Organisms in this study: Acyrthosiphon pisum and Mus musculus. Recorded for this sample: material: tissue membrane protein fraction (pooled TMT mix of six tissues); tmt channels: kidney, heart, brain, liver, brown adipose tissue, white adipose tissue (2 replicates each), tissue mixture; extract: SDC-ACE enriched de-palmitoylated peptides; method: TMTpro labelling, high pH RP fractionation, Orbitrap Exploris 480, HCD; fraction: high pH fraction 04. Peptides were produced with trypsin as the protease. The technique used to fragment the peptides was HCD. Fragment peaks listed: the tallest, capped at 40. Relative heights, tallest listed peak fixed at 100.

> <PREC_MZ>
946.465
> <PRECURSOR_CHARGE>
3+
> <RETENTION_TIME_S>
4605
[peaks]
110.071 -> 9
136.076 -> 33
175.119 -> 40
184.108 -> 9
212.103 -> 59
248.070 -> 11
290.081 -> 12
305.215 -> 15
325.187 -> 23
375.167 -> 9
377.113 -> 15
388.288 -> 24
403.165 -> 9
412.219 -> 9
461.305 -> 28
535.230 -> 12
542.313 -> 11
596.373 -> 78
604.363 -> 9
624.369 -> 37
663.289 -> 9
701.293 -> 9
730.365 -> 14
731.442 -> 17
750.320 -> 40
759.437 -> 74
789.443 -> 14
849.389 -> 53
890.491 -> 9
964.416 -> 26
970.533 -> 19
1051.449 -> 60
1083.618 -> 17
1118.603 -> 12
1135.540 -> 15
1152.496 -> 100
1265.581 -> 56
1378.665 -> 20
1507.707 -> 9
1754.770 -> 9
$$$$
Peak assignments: 136.08 Y immonium, 175.12 y(1), 184.11 internal-PN-CO, 212.10 internal-PN, 248.07 internal-SC[+57.0215], 290.08 internal-C[+57.0215]E, 305.22 whole tag, 325.19 internal-PNI, 375.17 internal-YPN, 377.11 internal-SC[+57.0215]E, 403.17 internal-C[+57.0215]EL, 412.22 internal-PNIS, 535.23 y(4), 542.31 b(6)^2, 596.37 b(2), 663.29 y(5), 701.29 internal-PNISC[+57.0215]E, 730.37 b(9)^2, 731.44 a(3), 750.32 y(6), 759.44 b(3), 849.39 y(7), 964.42 y(8), 970.53 b(5), 1051.45 y(9), 1083.62 b(6), 1152.50 y(10), 1265.58 y(11), 1378.67 y(12), 1507.71 y(13), 1754.77 y(15)
Best match: YK[+304.2071]YPNISC[+57.0215]ELLTSDVSQMNDR [confident]
Formula: C115[13C]7H194N30[15N]2O41S2
Matched intensity: 85%
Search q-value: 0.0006
Protein match: Serine/threonine-protein phosphatase 6 regulatory subunit 3 (Ppp6r3, Q922D4)
Taxon: Mus musculus
Measured neutral mass: 2836.373 Da
Residues the ladder does not order: Y1-K2, P4-N5, S7-C8, M18-D20